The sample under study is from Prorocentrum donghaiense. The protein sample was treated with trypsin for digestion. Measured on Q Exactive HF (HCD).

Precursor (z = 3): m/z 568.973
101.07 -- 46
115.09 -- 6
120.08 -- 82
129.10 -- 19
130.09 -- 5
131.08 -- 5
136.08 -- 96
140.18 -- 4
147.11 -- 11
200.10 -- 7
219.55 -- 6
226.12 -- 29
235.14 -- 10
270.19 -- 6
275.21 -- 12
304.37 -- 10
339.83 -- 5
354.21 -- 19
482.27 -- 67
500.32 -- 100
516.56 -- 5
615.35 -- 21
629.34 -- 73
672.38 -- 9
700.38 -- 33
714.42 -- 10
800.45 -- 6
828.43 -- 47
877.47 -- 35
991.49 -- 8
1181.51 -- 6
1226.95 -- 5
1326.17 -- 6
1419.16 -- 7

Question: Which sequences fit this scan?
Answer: RLPDFAQYVDPQKK - 0.99

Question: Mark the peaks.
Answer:
- 101.07: immonium Q
- 120.08: immonium F
- 129.10: y_1-H2O
- 130.09: y_1-NH3
- 136.08: immonium Y
- 147.11: y_1
- 200.10: internal AQ
- 226.12: internal PQ
- 270.19: b_2
- 275.21: y_2
- 354.21: internal PQK
- 482.27: b_4
- 500.32: y_4
- 615.35: y_5
- 629.34: b_5
- 672.38: a_6
- 700.38: b_6
- 714.42: y_6
- 828.43: b_7
- 877.47: y_7
- 991.49: b_8

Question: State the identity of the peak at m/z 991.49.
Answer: The ion b_8 accounts for m/z 991.49: the first 8 residues (RLPDFAQY), charge 1+.

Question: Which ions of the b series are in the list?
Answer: b2, b4, b5, b6, b7 and b8.

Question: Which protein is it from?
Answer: Phosphoribulokinase, chloroplastic (PCOR1329_LOCUS14965, A0ABN9QVW8, Prorocentrum cordatum), residues 1068 to 1081 (shared; other genes: 1).